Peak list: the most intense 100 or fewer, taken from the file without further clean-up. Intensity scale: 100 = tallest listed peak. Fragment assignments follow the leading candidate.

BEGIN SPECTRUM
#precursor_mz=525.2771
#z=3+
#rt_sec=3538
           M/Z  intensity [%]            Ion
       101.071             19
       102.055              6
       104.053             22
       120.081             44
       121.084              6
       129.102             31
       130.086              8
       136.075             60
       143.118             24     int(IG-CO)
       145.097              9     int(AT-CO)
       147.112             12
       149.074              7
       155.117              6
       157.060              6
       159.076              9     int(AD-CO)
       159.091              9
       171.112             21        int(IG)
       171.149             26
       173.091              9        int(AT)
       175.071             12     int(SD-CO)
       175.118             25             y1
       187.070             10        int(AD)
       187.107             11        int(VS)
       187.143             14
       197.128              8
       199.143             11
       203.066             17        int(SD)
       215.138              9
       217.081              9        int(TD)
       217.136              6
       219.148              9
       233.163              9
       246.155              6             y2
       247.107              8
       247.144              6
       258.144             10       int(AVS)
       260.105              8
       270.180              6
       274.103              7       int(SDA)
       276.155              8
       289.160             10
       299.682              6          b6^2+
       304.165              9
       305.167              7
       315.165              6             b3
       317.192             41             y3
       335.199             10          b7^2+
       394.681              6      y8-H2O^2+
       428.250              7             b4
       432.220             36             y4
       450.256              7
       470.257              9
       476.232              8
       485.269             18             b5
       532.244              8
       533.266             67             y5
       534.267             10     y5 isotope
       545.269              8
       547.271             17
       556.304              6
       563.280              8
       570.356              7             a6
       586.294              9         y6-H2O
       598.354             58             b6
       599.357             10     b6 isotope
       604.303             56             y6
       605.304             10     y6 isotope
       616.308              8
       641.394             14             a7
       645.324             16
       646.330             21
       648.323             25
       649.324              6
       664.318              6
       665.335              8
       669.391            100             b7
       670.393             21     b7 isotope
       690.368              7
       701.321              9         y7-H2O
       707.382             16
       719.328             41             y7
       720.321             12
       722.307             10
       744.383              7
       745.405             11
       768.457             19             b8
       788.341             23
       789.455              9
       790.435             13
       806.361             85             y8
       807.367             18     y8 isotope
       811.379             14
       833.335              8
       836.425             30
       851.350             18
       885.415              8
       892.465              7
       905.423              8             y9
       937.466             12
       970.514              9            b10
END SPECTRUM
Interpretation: KADIGIAVSDATDAAR (confidence 0.99)
Theoretical neutral mass: 1572.8107 Da; Precursor error: -0.8 ppm; Share of listed intensity explained: 53%; Cleavages seen: 13 of 15; Stretches of unproven order: K1-D3

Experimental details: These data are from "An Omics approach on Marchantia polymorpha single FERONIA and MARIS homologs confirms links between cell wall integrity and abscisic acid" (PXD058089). Biological source: Marchantia polymorpha. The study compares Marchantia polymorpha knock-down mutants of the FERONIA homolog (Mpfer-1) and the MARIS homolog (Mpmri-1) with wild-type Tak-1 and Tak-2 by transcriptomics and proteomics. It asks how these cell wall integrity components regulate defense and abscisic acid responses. Proteins were subjected to digestion with trypsin. Spectra were acquired by HCD fragmentation; the instrument was Q Exactive Plus.